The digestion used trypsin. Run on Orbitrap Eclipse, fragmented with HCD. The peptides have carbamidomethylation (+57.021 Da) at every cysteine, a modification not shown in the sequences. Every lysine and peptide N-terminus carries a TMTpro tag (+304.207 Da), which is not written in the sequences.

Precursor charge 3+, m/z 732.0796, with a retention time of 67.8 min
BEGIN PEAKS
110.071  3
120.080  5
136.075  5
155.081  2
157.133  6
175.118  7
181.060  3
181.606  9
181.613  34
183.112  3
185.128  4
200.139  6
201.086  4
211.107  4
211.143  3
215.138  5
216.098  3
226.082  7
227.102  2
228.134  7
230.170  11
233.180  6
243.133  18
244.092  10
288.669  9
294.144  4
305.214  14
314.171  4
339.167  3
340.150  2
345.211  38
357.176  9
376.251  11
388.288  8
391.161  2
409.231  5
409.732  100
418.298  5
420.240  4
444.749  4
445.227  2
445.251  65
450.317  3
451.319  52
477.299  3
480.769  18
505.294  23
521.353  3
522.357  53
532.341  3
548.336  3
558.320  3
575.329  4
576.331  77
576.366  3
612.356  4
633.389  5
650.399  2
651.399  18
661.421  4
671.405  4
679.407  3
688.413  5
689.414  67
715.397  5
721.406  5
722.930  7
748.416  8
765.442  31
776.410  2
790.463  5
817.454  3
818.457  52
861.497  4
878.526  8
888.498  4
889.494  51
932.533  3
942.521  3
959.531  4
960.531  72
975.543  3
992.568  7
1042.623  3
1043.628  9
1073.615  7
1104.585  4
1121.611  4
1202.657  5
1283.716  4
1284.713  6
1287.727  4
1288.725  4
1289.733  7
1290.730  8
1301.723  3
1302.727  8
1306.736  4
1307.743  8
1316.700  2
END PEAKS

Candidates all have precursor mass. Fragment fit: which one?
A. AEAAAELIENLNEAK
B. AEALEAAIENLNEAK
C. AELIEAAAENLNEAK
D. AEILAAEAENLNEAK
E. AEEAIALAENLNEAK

AEALEAAIENLNEAK, labeled B. Count of matched b and y ions: 14 for A, 17 for B, 12 for C, 12 for D and 14 for E.

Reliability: 0.99
Annotation:
y1	451.32
y2	522.36
y3	651.40
y4	765.44
y5	878.53
y6	992.57
y7	1121.61
b1	376.25
b2	505.29
b3	576.33
b4	689.41
b5	818.46
b6	889.49
b7	960.53
b8	1073.62
b9	1202.66
b10	1316.70
y3-18	633.39
y4-17	748.42
y5-17	861.50
y6-17	975.54
y7-17	1104.59
y9-18	1287.73
b3-18	558.32
b4-18	671.41
b7-18	942.52
a2	477.30
a3	548.34
a4	661.42
a5	790.46
a7	932.53
AL-28 internal	157.13
AL internal	185.13
NL-28 internal	200.14
EA internal	201.09
LE-28 internal	215.14
EN-28 internal	216.10
EN-18 internal	226.08
NL internal	228.13
LE internal	243.13
EN internal	244.09
EAL internal	314.17
IEN-18 internal	339.17
IEN internal	357.18
cleaved tag	305.21
y9-18+i	1288.73
y9-18+2i	1289.73
y9-18+3i	1290.73